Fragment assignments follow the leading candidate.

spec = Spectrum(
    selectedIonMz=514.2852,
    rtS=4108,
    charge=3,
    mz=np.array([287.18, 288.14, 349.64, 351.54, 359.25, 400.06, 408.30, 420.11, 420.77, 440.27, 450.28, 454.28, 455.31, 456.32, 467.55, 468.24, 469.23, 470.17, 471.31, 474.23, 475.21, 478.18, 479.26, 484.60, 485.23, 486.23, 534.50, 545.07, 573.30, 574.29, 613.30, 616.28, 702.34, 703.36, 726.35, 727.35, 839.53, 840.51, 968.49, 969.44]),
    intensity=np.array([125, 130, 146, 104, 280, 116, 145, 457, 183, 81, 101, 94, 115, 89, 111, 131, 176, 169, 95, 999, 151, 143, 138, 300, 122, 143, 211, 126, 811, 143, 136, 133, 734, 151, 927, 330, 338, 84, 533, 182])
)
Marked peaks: y2 +LR (288.14); y3 +A (359.25); y4 +D (474.23); y5 +V (573.30); y5²⁺ (287.18); y6 +E (702.34); y6²⁺ (351.54); y7²⁺ +L (408.30); y9²⁺ +C(cam)I (545.07); b5 (613.30); b6 +I (726.35); b7 +L (839.53); b7²⁺ (420.11); b8 +E (968.49); b8²⁺ (485.23); b9²⁺ +V (534.50); y4 iso1 (475.21); y5 iso1 (574.29); y6 iso1 (703.36); b6 iso1 (727.35); b7 iso1 (840.51); b8 iso1 (969.44)
Rank 1: LPLEC(cam)ILEVDALR
Certainty: 99%
Alternative assignments: -
Backbone bonds with an ion: 8 of 12; Protein: Uncharacterized protein (TCDM_08956, V5BFM4); Location: 138-150; Protein's organism: Trypanosoma cruzi; Measured neutral mass: 1539.834 Da; Order not fixed by the main ion series: L1-E4, L12-R13

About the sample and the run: Sample from Trypanosoma cruzi Dm28c. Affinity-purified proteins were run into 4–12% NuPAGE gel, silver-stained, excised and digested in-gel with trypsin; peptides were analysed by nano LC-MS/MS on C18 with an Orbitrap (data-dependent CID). The sample: strain: Dm28c; genotype: wild type. The enzyme used for digestion was trypsin. The peptides were measured on LTQ Orbitrap XL ETD. Expect fragment mass errors of up to 0.5 m/z.